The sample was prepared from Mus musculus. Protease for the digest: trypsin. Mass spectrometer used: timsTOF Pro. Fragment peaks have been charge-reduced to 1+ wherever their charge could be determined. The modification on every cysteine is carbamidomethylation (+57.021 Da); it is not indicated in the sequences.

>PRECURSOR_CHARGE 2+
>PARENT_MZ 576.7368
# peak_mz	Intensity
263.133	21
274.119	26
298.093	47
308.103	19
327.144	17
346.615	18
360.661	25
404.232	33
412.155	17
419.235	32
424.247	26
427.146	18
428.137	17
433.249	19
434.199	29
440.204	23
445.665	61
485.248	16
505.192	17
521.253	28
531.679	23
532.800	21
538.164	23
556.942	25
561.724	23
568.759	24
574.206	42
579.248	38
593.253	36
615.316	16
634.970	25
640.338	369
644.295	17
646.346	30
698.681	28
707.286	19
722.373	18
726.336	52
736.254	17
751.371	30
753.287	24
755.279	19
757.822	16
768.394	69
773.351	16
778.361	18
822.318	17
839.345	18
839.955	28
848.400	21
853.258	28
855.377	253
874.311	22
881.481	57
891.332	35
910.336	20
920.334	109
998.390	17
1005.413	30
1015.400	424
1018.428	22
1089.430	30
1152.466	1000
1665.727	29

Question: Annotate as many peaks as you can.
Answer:
263.133,y2
419.235,y3
726.336,y5
855.377,y6
1015.400,y7
298.093,b2
427.146,b3
574.206,b4
445.665,b6^2
998.390,y7-17
1152.466,prec

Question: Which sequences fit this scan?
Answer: HCEFCRPF, 99%

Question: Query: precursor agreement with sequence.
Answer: The error is -4.4 ppm, given a calculated m/z of 576.7393.

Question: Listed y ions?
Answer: y2, y3, y5, y6 and y7.

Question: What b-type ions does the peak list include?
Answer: b2, b3, b4 and b6.